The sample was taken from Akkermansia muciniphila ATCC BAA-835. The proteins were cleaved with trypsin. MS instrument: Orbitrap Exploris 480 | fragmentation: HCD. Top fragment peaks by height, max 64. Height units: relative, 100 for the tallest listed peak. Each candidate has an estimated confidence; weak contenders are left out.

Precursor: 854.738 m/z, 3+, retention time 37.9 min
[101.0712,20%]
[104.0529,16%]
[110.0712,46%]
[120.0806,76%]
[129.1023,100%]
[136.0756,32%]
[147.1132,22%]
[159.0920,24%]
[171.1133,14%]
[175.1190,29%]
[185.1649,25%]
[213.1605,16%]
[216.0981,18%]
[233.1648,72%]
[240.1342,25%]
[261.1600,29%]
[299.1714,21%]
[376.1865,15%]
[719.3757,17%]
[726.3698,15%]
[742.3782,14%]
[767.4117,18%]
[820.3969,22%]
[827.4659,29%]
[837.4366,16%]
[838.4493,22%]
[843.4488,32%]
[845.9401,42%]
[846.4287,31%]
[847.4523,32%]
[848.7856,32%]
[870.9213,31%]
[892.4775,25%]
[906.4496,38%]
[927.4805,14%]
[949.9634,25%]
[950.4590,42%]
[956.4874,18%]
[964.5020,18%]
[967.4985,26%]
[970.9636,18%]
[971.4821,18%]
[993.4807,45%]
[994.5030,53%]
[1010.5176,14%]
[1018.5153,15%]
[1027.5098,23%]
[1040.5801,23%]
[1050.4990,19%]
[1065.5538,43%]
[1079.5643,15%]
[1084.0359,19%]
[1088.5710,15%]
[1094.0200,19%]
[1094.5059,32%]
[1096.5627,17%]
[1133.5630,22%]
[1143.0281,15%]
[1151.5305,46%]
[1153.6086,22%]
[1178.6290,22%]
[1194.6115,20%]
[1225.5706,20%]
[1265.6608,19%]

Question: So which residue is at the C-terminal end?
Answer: Lysine, i.e. K.

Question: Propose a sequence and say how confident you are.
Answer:
  IFDSNSSATGMADAQVEAFRSMVK, 99%

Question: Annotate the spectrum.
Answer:
129.1023 y1-H2O
120.0806 Imm-F
233.1648 a2
1151.5305 y22(2+)
993.4807 y19(2+)
950.4590 y8-NH3
906.4496 y17(2+)
870.9213 y16(2+)
261.1600 b2
967.4985 y8
949.9634 y18(2+)
147.1132 y1
838.4493 y7
820.3969 y15(2+)
299.1714 internal AQV
1194.6115 y10
101.0712 Imm-Q
1094.0200 y21(2+)
1265.6608 y11
1050.4990 y20(2+)
767.4117 y6
104.0529 Imm-M
376.1865 b3
1143.0281 y22-NH3(2+)
726.3698 y13(2+)

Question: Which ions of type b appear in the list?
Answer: b2 and b3.

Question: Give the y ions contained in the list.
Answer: y1, y6, y7, y8, y10, y11, y13, y15, y16, y17, y18, y19, y20, y21 and y22.